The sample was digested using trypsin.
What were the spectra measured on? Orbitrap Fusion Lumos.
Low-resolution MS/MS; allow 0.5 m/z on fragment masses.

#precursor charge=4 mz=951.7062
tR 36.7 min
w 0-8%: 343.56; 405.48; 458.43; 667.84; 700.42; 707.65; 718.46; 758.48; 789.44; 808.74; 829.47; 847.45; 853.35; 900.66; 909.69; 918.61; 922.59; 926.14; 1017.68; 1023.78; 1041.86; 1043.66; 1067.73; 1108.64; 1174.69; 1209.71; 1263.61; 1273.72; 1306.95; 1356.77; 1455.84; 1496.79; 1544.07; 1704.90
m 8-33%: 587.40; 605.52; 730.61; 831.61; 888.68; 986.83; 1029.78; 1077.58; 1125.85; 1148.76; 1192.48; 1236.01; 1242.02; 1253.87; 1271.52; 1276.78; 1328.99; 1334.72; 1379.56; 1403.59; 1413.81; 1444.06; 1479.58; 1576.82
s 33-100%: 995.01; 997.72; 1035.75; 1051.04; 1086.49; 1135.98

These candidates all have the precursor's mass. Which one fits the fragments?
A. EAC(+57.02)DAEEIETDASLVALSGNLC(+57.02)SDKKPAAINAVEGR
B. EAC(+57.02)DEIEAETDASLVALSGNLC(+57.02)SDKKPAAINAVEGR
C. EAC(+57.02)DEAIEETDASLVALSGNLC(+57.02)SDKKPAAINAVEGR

B, that is, EAC(+57.02)DEIEAETDASLVALSGNLC(+57.02)SDKKPAAINAVEGR. Matched b and y fragment ions: 25 for A, 30 for B and 27 for C.

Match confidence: 0.99
Interpreted peaks: 1086.49 (y21 2+), 1135.98 (y22 2+), 1051.04 (y20 2+), 997.72 (y10), 1236.01 (y24 2+), 1192.48 (y23 2+), 1271.52 (y25 2+), 1379.56 (y27 2+), 1328.99 (y26 2+), 1253.87 (y12), 587.40 (b5-H2O), 1125.85 (y11), 1479.58 (y29 2+ or b28-H2O 2+), 986.83 (y29 3+ or b28-H2O 3+), 1334.72 (b12), 1029.78 (b20-H2O 2+ or y30 3+), 605.52 (b5), 1444.06 (y28 2+ or b27-H2O 2+), 918.61 (b8), 847.45 (b7), 718.46 (b6), 1209.71 (b23-H2O 2+), 758.48 (y7), 900.66 (y9), 700.42 (b6-H2O), 1544.07 (y30 2+), 829.47 (b7-H2O), 808.74 (y15 2+), 1704.90 (b16), 1263.61 (b11), 1455.84 (y14), 1041.86 (y20-H2O 2+)